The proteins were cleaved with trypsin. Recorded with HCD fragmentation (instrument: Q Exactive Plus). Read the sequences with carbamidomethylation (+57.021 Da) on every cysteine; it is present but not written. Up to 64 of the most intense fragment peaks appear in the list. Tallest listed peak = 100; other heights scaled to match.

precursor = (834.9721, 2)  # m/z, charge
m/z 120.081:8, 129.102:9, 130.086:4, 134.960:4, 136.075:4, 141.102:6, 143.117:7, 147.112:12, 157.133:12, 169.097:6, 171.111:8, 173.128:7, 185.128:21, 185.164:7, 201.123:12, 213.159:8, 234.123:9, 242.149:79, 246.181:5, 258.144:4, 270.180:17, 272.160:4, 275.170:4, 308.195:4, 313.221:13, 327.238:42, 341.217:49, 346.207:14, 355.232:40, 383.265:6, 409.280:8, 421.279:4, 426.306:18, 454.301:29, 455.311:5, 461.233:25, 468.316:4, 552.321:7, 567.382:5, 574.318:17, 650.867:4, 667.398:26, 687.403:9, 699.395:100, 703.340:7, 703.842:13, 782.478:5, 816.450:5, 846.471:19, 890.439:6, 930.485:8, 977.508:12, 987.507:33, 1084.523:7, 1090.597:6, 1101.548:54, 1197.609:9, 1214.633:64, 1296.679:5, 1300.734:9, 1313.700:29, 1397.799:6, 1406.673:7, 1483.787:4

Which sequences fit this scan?
TVAPPLLMPGM[+15.9949]TVVVK (90%)

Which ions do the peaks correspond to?
y1-H2O 129.10 | y1-NH3 130.09 | y1 147.11 | a2 173.13 | b2 201.12 | y2 246.18 | b3 272.16 | internal PPL 308.20 | y3-H2O 327.24 | internal PPLL 421.28 | y4-H2O 426.31 | internal PPLLM 552.32 | y12^2+ 650.87 | y13-CH4SO^2+ 667.40 | y13^2+ 699.40 | y8-CH4SO 782.48 | y8 846.47 | y9 977.51 | y10 1090.60 | y12 1300.73
Probable second peptide in the scan: IAGLVLNGNELLDAQK, 2+, precursor 834.47. Ions: b2 185.13 | b3 242.15 | y2 275.17 | y3 346.21 | b4 355.23 | b5 454.30 | y4 461.23 | b6 567.38 | y5 574.32 | y6 687.40 | y8 930.49 | y9 987.51 | y10 1101.55 | y11 1214.63 | y12 1313.70